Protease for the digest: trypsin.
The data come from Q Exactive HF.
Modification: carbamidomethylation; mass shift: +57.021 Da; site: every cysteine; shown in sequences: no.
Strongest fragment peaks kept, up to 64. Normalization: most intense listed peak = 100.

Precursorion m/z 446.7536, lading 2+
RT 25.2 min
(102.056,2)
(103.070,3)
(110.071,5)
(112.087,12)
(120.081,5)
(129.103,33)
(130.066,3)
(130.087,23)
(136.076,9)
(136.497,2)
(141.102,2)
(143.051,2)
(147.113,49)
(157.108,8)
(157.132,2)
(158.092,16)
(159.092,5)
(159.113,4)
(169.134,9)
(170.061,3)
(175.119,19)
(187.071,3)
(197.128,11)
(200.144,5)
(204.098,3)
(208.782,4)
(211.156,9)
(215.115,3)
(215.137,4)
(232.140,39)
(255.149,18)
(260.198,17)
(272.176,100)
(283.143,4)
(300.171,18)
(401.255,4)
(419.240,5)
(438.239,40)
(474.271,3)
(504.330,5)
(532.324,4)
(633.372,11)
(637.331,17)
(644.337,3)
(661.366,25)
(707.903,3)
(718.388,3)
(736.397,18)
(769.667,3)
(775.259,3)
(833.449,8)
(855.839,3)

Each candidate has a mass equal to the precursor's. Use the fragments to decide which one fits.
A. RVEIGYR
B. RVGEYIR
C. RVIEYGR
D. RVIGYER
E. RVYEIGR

E

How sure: 0.95
Fragment matches:
m/z 175.119: y1
m/z 232.140: y2
m/z 474.271: y4
m/z 637.331: y5
m/z 736.397: y6
m/z 419.240: b3
m/z 661.366: b5
m/z 718.388: b6
m/z 157.108: y1-H2O
m/z 158.092: y1-NH3
m/z 215.115: y2-NH3
m/z 644.337: b5-NH3
m/z 633.372: a5
m/z 438.239: p-NH3 2+
m/z 102.056: Imm-E
m/z 112.087: Imm-R-NH3
m/z 136.076: Imm-Y